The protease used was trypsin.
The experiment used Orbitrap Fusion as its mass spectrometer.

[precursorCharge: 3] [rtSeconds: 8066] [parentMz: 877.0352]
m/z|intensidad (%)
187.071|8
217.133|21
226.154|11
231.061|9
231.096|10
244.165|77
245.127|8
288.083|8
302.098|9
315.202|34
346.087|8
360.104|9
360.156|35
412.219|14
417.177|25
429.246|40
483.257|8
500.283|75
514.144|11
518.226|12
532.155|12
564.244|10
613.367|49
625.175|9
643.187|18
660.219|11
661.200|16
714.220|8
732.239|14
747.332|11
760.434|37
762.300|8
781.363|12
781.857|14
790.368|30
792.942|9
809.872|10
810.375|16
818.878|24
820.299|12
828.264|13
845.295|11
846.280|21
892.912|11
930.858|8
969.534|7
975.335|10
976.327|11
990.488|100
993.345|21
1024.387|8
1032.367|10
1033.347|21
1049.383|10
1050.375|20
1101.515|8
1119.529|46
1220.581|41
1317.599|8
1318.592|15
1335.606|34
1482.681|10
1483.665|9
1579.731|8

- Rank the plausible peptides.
  ADDN(+0.98)DEANFGPFDTEDDFLANAPK - secure

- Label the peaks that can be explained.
  244.165 -> y2 +PK; 315.202 -> y3 +A; 429.246 -> y4 +N; 500.283 -> y5 +A; 613.367 -> y6 +L; 760.434 -> y7 +F; 990.488 -> y9 +DD; 1119.529 -> y10 +E; 1220.581 -> y11 +T; 1335.606 -> y12 +D; 1482.681 -> y13 +F; 1579.731 -> y14 +P; 790.368 -> y14++; 818.878 -> y15++ +G; 187.071 -> b2 +AD; 302.098 -> b3 +D; 532.155 -> b5 +N(+0.98)D; 661.200 -> b6 +E; 732.239 -> b7 +A; 846.280 -> b8 +N; 993.345 -> b9 +F; 1050.375 -> b10 +G; 226.154 -> y2-H2O; 412.219 -> y4-NH3; 483.257 -> y5-NH3; 1101.515 -> y10-H2O; 1317.599 -> y12-H2O; 1318.592 -> y12-NH3; 781.363 -> y14-H2O++; 781.857 -> y14-NH3++; 809.872 -> y15-H2O++; 810.375 -> y15-NH3++; 514.144 -> b5-H2O; 643.187 -> b6-H2O; 714.220 -> b7-H2O; 828.264 -> b8-H2O; 975.335 -> b9-H2O; 976.327 -> b9-NH3; 1032.367 -> b10-H2O; 1033.347 -> b10-NH3; 217.133 -> PF-CO internal; 231.061 -> DD internal; 231.096 -> TE internal; 245.127 -> PF internal; 346.087 -> DDN(+0.98) internal; 360.104 -> N(+0.98)DE internal; 360.156 -> PFD internal; 417.177 -> GPFD internal

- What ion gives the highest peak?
  You are looking at y9 at m/z 990.488, which corresponds to the last 9 residues (DDFLANAPK), charge 1+.

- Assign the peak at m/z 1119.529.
  Peak m/z 1119.529 -> y10: the last 10 residues (EDDFLANAPK), charge 1+.